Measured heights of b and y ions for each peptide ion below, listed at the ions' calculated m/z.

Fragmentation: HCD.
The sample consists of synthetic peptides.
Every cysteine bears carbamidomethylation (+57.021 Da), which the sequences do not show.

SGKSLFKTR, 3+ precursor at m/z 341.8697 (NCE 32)
137.081 Th, 9.6 b_3^2+
145.061 Th, 7.5 b_2
175.119 Th, 100.0 y_1
237.140 Th, 2.4 b_5^2+
273.156 Th, 11.0 b_3
276.167 Th, 81.5 y_2
276.169 Th, 81.5 y_4^2+
332.711 Th, 4.8 y_5^2+
360.188 Th, 16.5 b_4
376.227 Th, 14.4 y_6^2+
404.262 Th, 75.1 y_3
440.274 Th, 11.9 y_7^2+
468.785 Th, 14.8 y_8^2+
473.272 Th, 17.7 b_5
551.330 Th, 57.6 y_4
664.414 Th, 22.3 y_5
751.446 Th, 56.5 y_6

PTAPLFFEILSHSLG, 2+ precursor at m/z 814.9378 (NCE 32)
199.108 Th, 78.4 b_2
270.145 Th, 100.0 b_3
413.214 Th, 53.8 y_4
480.282 Th, 20.4 b_5
500.246 Th, 61.3 y_5
613.330 Th, 73.9 y_6
627.350 Th, 13.8 b_6
726.414 Th, 45.6 y_7
855.457 Th, 33.2 y_8
1002.525 Th, 55.3 y_9
1149.594 Th, 76.4 y_10
1262.678 Th, 14.4 y_11
1359.731 Th, 82.9 y_12

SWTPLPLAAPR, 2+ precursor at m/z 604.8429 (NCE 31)
175.119 Th, 0.8 y_1
272.172 Th, 2.6 y_2
274.119 Th, 40.2 b_2
312.695 Th, 22.9 y_6^2+
343.209 Th, 3.0 y_3
369.237 Th, 2.4 y_7^2+
375.166 Th, 9.3 b_3
414.246 Th, 5.6 y_4
417.763 Th, 4.0 y_8^2+
468.287 Th, 9.0 y_9^2+
527.330 Th, 3.2 y_5
585.303 Th, 0.3 b_5
624.383 Th, 63.4 y_6
737.467 Th, 8.1 y_7
834.520 Th, 100.0 y_8
935.567 Th, 26.2 y_9

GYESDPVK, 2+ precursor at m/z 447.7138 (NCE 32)
147.113 Th, 19.9 y_1
221.092 Th, 25.8 b_2
246.181 Th, 6.5 y_2
343.234 Th, 100.0 y_3
350.135 Th, 1.4 b_3
419.203 Th, 1.6 y_7^2+
458.261 Th, 8.1 y_4
545.293 Th, 39.1 y_5
674.336 Th, 94.6 y_6

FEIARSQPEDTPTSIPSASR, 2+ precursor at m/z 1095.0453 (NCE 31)
175.119 Th, 16.1 y_1
390.202 Th, 7.1 b_3
517.273 Th, 28.7 y_5
704.373 Th, 6.4 b_6
717.389 Th, 6.0 y_7
832.431 Th, 9.7 b_7
915.489 Th, 10.7 y_9
929.484 Th, 7.2 b_8
956.990 Th, 31.2 y_18^2+
1016.537 Th, 98.0 y_10
1058.526 Th, 6.4 b_9
1131.564 Th, 10.8 y_11
1173.553 Th, 100.0 b_10
1357.659 Th, 18.7 y_13
1572.750 Th, 6.7 y_15
1672.818 Th, 13.0 b_15